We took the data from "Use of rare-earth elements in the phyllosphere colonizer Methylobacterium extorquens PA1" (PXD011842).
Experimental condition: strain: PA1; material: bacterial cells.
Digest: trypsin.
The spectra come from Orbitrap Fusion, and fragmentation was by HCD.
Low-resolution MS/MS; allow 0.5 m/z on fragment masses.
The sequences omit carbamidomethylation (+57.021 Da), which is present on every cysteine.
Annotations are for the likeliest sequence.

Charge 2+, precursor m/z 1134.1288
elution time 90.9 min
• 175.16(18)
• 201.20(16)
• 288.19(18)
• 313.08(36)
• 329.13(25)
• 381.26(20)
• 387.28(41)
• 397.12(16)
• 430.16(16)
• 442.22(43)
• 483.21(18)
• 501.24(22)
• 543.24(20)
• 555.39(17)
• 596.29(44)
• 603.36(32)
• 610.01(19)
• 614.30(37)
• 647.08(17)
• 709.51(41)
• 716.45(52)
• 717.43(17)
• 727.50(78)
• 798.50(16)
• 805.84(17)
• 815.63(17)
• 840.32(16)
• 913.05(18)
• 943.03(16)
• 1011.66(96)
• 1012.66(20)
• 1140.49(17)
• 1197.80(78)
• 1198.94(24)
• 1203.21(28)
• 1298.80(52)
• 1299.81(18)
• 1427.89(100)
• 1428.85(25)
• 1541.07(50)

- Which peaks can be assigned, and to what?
  175.16: y(1) +R | 288.19: y(2) +I | 387.28: y(3) +V | 603.36: y(5) +TD | 716.45: y(6) +L | 815.63: y(7) +V | 1011.66: y(9) +PV | 1197.80: y(11) +GE | 1298.80: y(12) +T | 1427.89: y(13) +E | 1541.07: y(14) +I | 555.39: b(6) | 727.50: b(8) +TA | 798.50: y(7)-NH3 | 709.51: b(8)-H2O | 717.43: y(6) 13C | 1012.66: y(9) 13C | 1198.94: y(11) 13C | 1299.81: y(12) 13C | 1428.85: y(13) 13C

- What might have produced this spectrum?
  LIAGAETAIETGEPVVLTDVIR (near certain)

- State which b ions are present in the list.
  b6 and b8.

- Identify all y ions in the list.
  y1, y2, y3, y5, y6, y7, y9, y11, y12, y13 and y14.